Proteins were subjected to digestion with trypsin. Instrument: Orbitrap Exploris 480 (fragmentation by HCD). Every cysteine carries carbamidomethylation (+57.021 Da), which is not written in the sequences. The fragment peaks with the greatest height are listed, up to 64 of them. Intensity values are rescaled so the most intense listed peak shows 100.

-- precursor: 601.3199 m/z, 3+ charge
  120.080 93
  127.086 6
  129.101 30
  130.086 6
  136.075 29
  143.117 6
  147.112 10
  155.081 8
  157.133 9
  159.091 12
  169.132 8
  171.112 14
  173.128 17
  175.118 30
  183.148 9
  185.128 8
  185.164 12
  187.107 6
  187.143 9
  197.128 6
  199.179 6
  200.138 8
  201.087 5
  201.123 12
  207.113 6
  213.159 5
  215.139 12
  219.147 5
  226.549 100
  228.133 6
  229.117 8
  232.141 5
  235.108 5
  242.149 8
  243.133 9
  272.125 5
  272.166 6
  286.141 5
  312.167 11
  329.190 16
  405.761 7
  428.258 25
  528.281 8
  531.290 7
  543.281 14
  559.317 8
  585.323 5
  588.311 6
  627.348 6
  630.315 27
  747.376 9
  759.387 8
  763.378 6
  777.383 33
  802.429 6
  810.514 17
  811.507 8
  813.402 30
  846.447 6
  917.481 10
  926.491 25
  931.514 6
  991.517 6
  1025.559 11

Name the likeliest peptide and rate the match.
KANDVVADLVFSDVPGR
P(correct): 0.99

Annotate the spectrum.
imm F 120.08
int(PG-CO) 127.09
int(VA-CO) 143.12
int(PG) 155.08
int(VP-CO) 169.13
int(VA) 171.11
y1 175.12
int(LV-CO) 185.16
int(VP) 197.13
b2 200.14
int(DL-CO) 201.12
int(FS-CO) 207.11
int(LV) 213.16
int(DL) 229.12
y2 232.14
int(FS) 235.11
int(VAD) 286.14
y3-NH3 312.17
y3 329.19
y4 428.26
b5 528.28
y5 543.28
y11++ 588.31
b6 627.35
y6 630.32
y7-H2O 759.39
y7 777.38
b8 813.40
b9 926.49
b10 1025.56

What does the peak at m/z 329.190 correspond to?
m/z 329.190: y3, the last 3 residues (PGR), charge 1+.

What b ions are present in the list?
b2, b5, b6, b8, b9 and b10.

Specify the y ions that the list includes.
y1, y2, y3, y4, y5, y6, y7 and y11.

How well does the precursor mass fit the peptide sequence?
The deviation from the calculated m/z of 601.3196 is +0.5 ppm.